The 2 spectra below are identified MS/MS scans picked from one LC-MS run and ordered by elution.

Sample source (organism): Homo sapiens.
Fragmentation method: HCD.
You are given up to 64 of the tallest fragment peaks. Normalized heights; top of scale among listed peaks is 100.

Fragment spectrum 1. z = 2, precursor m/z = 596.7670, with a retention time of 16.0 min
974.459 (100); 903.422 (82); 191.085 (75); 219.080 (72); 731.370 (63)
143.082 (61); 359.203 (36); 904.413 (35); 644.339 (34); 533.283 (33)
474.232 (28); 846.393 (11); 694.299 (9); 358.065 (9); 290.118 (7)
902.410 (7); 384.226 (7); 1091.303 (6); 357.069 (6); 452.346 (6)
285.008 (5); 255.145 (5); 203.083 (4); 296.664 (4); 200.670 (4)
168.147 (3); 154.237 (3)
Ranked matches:
* SMAGDSGIDSPR (near certain, 99%)
Precursor mass error: +0.4 ppm
Annotated peaks:
m/z 359.203: y3
m/z 474.232: y4
m/z 644.339: y6
m/z 731.370: y7
m/z 846.393: y8
m/z 903.422: y9
m/z 974.459: y10
m/z 219.080: b2
m/z 290.118: b3
m/z 255.145: y2-NH3
m/z 191.085: a2
m/z 203.083: internal MA

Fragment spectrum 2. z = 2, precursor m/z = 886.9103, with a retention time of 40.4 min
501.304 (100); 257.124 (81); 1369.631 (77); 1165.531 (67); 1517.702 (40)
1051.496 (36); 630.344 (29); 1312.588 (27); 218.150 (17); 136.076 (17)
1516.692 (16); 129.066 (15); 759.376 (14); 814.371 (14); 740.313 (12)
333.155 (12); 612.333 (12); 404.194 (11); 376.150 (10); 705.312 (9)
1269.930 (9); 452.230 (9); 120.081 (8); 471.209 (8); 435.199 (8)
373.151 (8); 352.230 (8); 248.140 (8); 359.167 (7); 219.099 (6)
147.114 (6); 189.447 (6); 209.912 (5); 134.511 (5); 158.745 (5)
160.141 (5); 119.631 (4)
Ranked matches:
* GAQFGFNYEEEPSVAK (near certain, 99%)
Precursor mass error: +0.4 ppm
Annotated peaks:
m/z 147.114: y1
m/z 218.150: y2
m/z 501.304: y5
m/z 630.344: y6
m/z 1051.496: y9
m/z 1165.531: y10
m/z 1369.631: y12
m/z 1516.692: y13
m/z 129.066: b2
m/z 257.124: b3
m/z 404.194: b4
m/z 612.333: y6-H2O
m/z 814.371: y14-NH3++
m/z 333.155: internal QFG
m/z 120.081: F immonium
m/z 136.076: Y immonium